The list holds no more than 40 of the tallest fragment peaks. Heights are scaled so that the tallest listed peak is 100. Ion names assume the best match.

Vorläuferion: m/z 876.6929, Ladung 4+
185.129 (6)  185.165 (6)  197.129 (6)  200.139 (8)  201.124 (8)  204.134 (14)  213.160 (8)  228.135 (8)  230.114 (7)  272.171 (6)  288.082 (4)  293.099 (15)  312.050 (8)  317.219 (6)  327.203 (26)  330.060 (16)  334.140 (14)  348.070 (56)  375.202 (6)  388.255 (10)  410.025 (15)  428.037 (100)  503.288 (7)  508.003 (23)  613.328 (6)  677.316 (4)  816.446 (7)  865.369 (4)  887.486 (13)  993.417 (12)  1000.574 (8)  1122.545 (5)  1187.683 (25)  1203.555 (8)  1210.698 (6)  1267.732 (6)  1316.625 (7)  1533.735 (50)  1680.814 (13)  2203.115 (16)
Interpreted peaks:
mz,ion
1680.814,y16-H2O
230.114,b2
677.316,y6
Putative IDs: {"TQQPFGLLHGGASVVLAETLGSVAGYLC[Carbamidomethyl]SEGEQK": "weak, 50%", "NLFTLFDVSSC[Carbamidomethyl]STNLGDQIITRSVM[Oxidation]RELNR via the M+1 peak": "very weak, 5%", "something unlisted": "weak, 45%"}
Precursor neutral mass: 3502.742 Da

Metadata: Runs appear to be phosphoproteomic analyses (HAMMOC phosphopeptide enrichment) of Klebsiella pneumoniae and a magA-related sample. Protein digestion was performed with trypsin.